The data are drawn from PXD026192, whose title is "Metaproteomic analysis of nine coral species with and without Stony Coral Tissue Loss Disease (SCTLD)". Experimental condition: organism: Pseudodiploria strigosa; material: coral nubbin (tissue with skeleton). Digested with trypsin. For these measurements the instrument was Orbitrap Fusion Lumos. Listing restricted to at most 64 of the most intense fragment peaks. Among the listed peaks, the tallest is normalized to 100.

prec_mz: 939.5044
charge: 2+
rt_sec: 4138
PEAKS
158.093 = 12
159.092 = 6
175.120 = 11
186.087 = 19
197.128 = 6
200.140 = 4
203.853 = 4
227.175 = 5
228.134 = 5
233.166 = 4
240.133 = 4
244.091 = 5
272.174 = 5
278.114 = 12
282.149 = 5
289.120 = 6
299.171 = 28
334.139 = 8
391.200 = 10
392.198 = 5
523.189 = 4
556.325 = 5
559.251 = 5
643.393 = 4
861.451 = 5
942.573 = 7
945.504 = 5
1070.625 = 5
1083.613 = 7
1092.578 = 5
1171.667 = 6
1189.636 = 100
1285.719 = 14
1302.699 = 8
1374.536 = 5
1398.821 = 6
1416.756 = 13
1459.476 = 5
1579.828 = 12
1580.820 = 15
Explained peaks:
175.120,y1
272.174,y2
556.325,y5
945.504,y8
1092.578,y9
1189.636,y10
1302.699,y11
1416.756,y12
1579.828,y13
186.087,b2
299.171,b3
1285.719,y11-NH3
282.149,b3-NH3
559.251,b5-NH3
158.093,a2
200.140,internal-NI-CO
228.134,internal-NI
244.091,internal-EN
278.114,internal-YN
391.200,internal-LYN
392.198,internal-PFF
1580.820,y13 isotope
Possible sequences:
* NALYNIPFFLENLGPR, 99%
Elemental formula: C89H132N22O23
Error: +5.7 ppm
Cleavages seen: 10 of 15
Order not fixed by the main ion series: N1-A2, F9-E11, N12-G14